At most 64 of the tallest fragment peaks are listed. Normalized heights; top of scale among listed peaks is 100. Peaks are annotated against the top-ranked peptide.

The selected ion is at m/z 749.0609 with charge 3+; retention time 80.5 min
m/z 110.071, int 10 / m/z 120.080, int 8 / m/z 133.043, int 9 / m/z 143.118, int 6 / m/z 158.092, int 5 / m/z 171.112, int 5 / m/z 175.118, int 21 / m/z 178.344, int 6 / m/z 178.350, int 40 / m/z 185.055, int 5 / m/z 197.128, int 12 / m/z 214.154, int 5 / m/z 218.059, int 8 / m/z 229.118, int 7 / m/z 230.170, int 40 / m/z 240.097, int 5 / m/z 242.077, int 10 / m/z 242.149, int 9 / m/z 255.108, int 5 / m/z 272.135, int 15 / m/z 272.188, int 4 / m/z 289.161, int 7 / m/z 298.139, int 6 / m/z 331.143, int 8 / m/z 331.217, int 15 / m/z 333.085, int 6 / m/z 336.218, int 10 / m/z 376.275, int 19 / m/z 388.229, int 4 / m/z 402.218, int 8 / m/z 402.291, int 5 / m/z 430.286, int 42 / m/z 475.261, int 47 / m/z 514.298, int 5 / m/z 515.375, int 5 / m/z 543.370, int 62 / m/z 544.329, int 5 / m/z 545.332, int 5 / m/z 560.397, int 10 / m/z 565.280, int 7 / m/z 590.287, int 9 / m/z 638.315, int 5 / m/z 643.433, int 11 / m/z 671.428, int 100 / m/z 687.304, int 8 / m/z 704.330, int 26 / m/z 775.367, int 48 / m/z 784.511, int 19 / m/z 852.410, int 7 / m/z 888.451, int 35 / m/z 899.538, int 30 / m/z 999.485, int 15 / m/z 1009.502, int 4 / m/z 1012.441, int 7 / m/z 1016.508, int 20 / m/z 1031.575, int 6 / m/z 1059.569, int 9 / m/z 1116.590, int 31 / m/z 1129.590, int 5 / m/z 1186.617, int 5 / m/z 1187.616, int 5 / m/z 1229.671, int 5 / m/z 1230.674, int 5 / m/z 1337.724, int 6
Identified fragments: y1 +R at 175.12, y2 +N at 289.16, y3 +V at 388.23, y4 +S at 475.26, y5 +D at 590.29, y6 +N at 704.33, y7 +A at 775.37, y8 +L at 888.45, y9 +Q at 1016.51, y10 +L at 1129.59, y11 +G at 1186.62, b1 +(tmt)-T at 331.22, b2 +V at 430.29, b3 +L at 543.37, b4 +Q at 671.43, b5 +I at 784.51, b6 +D at 899.54, b7 +C(cam) at 1059.57, b8 +G at 1116.59, b9 +L at 1229.67, y1-NH3 at 158.09, y2-NH3 at 272.14, y6-NH3 at 687.30, y9-NH3 at 999.49, a2 at 402.29, a3 at 515.38, a4 at 643.43, a7 at 1031.58, internal GL-CO at 143.12, internal GL at 171.11, internal LQ-CO at 214.15, internal C(cam)G at 218.06, internal ID at 229.12, internal LQ at 242.15, internal C(cam)GL at 331.14, internal DC(cam)G at 333.09, immonium C(cam) at 133.04, cleaved tag at 230.17, y11 M+1 at 1187.62, b9 M+1 at 1230.67
What it could be:
* (tmt)-TVLQIDC(cam)GLQLANDSVNR: 99%
Mods: a TMT 6/10/11-plex tag on the N-terminus and carbamidomethylation on C7
Molecular formula: C91[13C]4H162N27[15N]O32S
Monoisotopic mass: 2244.1735 Da
Error: -5.6 ppm
Share of listed intensity explained: 78%
Bonds covered: 17 of 17
Neutral mass: 2244.161 Da

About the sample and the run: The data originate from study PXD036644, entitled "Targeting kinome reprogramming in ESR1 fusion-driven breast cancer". Species listed for the study: Homo sapiens and Mus musculus. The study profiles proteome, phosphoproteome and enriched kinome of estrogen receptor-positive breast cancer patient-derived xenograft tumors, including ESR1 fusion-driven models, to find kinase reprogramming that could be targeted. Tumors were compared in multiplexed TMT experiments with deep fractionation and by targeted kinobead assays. Cryo-pulverized tumors lysed in 8M urea, LysC/trypsin digested, TMT11 labelled, high-pH RP fractionated (96 to 25 fractions); Fe-NTA phosphopeptide enrichment; Easy-nLC 1200 with Orbitrap Fusion Lumos, HCD. Sample conditions: material: patient-derived xenograft tumor; clinical group: ER-positive breast cancer; fraction: 05. enzyme=trypsin. Which fragmentation method? HCD.